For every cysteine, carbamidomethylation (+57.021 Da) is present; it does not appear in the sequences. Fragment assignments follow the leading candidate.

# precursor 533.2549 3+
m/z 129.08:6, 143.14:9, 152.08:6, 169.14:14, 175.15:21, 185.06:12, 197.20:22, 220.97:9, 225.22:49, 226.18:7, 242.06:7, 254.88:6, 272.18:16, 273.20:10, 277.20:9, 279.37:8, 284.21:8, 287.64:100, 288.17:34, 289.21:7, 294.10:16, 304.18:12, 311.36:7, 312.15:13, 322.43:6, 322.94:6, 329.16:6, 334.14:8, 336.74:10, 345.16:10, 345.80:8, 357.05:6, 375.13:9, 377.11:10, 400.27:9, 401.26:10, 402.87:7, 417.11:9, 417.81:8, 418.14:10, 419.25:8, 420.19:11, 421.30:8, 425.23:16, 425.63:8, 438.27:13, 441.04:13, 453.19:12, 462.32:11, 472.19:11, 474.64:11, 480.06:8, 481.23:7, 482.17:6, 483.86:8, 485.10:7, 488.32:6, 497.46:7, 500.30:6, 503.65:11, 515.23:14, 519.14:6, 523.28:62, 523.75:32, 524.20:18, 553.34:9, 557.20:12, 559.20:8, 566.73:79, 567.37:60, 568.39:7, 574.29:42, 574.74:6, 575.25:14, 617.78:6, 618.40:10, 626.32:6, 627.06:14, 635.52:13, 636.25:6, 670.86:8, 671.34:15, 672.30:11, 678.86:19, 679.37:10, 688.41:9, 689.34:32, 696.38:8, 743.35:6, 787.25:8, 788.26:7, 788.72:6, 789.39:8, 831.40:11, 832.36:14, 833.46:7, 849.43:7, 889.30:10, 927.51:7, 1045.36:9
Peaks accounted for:
287.64,y5++
566.73,y10++
523.28,y9++
574.29,y5
689.34,y6
175.15,y1
678.86,y12++
425.23,y7++
671.34,y6-H2O
635.52,y11++
453.19,y12+++
304.18,y2
474.64,y8++
277.20,b6++
1045.36,y9
375.13,b8++
553.34,b6
242.06,b3
849.43,y7
129.08,b2
329.16,b4
500.30,y4-NH3
Rank 1: AGLSHSPVCN[+0.9840]GGRER
P(correct): 99%
Mods: deamidation on N10
Theoretical neutral mass: 1596.7427 Da
Error: +0.1 ppm
Backbone bonds with an ion: 11 of 14
Measured neutral mass: 1596.743 Da

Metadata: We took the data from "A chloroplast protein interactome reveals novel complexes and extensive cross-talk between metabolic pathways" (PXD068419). Organism: Chlamydomonas reinhardtii. The proteins had been digested by trypsin. Instrument | Orbitrap Fusion Lumos. Low-resolution MS/MS; allow 0.5 m/z on fragment masses.